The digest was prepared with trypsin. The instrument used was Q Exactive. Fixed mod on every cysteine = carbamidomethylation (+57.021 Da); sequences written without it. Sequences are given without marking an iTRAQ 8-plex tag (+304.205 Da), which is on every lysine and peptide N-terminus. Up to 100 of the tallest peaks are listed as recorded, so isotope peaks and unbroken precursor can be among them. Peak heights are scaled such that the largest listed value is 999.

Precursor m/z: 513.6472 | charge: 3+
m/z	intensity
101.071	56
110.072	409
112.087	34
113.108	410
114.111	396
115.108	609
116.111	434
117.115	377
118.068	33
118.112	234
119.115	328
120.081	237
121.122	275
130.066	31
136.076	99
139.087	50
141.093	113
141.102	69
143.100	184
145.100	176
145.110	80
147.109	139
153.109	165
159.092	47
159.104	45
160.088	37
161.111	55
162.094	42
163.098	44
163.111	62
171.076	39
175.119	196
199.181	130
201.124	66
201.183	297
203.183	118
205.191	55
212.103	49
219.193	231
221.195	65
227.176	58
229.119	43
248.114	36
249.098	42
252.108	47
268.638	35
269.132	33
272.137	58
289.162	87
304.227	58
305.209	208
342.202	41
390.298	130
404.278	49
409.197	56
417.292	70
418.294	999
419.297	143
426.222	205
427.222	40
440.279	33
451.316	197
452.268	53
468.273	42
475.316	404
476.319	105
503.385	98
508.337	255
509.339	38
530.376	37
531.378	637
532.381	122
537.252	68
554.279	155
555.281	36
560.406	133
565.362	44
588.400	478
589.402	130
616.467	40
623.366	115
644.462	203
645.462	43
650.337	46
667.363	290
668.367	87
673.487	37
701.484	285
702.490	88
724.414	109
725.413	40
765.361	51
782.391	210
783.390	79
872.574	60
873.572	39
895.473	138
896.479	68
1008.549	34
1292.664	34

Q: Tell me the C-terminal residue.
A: R, that is, arginine.

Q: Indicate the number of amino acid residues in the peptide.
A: 10 residues in total.

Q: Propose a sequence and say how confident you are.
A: LLLLDLQHNR, almost certain, 99%

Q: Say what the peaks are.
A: 101.071 imm. Q, 110.072 imm. H, 112.087 imm. R-NH3, 113.108 reporter ion, 114.111 reporter ion, 115.108 reporter ion, 116.111 reporter ion, 117.115 reporter ion, 118.112 reporter ion, 119.115 reporter ion, 121.122 reporter ion, 175.119 y1, 199.181 LL-CO internal, 201.124 LD-CO internal, 227.176 LL internal, 229.119 LD internal, 252.108 HN internal, 269.132 y4-NH3++, 272.137 y2-NH3, 289.162 y2, 342.202 LLD internal, 390.298 a1, 409.197 y3-NH3, 418.294 b1, 419.297 b1 13C, 426.222 y3, 427.222 y3 13C, 503.385 a2, 531.378 b2, 532.381 b2 13C, 537.252 y4-NH3, 554.279 y4, 555.281 y4 13C, 616.467 a3, 644.462 b3, 645.462 b3 13C, 650.337 y5-NH3, 667.363 y5, 668.367 y5 13C, 765.361 y6-NH3, 782.391 y6, 783.390 y6 13C, 872.574 b5, 873.572 b5 13C, 895.473 y7, 896.479 y7 13C, 1008.549 y8

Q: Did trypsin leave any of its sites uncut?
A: The peptide contains none.